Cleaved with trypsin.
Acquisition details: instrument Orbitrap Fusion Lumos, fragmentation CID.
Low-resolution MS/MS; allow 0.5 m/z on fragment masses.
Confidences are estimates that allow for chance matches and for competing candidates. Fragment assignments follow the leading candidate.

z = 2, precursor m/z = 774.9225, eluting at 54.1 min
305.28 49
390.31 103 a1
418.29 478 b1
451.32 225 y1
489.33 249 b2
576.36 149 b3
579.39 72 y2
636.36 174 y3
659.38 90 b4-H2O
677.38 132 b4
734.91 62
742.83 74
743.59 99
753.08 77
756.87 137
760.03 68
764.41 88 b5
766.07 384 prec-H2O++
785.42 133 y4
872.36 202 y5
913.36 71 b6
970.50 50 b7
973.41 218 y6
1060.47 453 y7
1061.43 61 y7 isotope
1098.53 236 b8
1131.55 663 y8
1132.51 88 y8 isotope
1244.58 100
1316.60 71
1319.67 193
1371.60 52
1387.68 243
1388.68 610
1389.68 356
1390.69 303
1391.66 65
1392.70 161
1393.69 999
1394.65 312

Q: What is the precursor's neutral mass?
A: 1547.830 Da, obtained as 2 × (m/z − 1.00728).

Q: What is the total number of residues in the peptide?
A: The peptide has 9 residues.

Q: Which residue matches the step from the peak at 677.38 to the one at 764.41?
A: The gap is 87.03, which matches serine (S), residue mass 87.03.

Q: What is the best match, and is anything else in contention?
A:
1. (+304.21)-LASTSC(+45.99)GQK(+304.21) (99%)

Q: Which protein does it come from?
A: Transforming acidic coiled-coil-containing protein 1 (TACC1, O75410), residues 509 to 517.

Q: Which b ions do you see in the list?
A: b1, b2, b3, b4, b5, b6, b7 and b8.

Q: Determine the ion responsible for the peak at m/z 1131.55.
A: m/z: 1131.55 | Ion: y8 | Description: the last 8 residues (ASTSCGQK), charge 1+

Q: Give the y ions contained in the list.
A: y1, y2, y3, y4, y5, y6, y7 and y8.